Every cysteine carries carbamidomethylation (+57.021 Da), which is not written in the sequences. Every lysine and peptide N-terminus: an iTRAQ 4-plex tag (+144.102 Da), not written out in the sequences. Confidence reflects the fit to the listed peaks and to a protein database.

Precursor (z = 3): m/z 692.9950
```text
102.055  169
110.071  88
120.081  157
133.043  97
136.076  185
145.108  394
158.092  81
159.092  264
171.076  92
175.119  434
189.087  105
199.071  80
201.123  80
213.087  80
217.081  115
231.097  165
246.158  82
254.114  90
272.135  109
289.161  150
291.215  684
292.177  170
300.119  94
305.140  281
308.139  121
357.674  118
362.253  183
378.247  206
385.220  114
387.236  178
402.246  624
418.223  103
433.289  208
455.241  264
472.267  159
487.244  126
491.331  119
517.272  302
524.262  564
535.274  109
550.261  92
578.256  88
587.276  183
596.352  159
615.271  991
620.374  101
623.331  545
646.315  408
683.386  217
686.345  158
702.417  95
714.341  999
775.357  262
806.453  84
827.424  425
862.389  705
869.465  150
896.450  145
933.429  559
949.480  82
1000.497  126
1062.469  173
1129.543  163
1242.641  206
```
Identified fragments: y(1) +R at 175.119, y(2) +N at 289.161, y(3) +L at 402.246, y(4) +D at 517.272, y(5) +E at 646.315, y(6) +E at 775.357, y(7) +S at 862.389, y(8) +A at 933.429, y(9) +E at 1062.469, b(1) +F at 292.177, b(2) +Y at 455.241, b(3) +C at 615.271, b(4) +V at 714.341, b(5) +L at 827.424, y(1)-NH3 at 158.092, y(2)-NH3 at 272.135, y(3)-NH3 at 385.220, b(6)-H2O at 896.450, a(3) at 587.276, a(4) at 686.345, int ST-H2O at 171.076, int ST at 189.087, int SE-H2O at 199.071, int LS at 201.123, int TE-H2O at 213.087, int SE at 217.081, int TE at 231.097, imm E at 102.055, imm F at 120.081, imm C(cam) at 133.043, imm Y at 136.076, cleaved tag at 145.108
Proposed sequence: FYCVLSTEASEEDLNR (confidence 0.99)
Mods: only the fixed ones
Elemental formula: C86[13C]3H137N22[15N]O32S
Theoretical neutral mass: 2075.9592 Da
Precursor mass error: +1.9 ppm
Intensity explained: 60%
Cleavages seen: 14 of 15
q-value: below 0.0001
From protein: E3 ubiquitin-protein ligase UBR4 (Ubr4, A2AN08)
Protein positions: 932-947
Species: Mus musculus
Neutral mass: 2075.963 Da
Residues whose order the peaks leave open: S6-T7

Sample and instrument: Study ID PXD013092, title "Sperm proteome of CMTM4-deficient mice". Species of origin: Mus musculus. Experimental condition: material: sperm; itraq mix: Cmtm4 knockout and wild type. For digestion, trypsin was used. Tandem mass spectra were obtained on Q Exactive.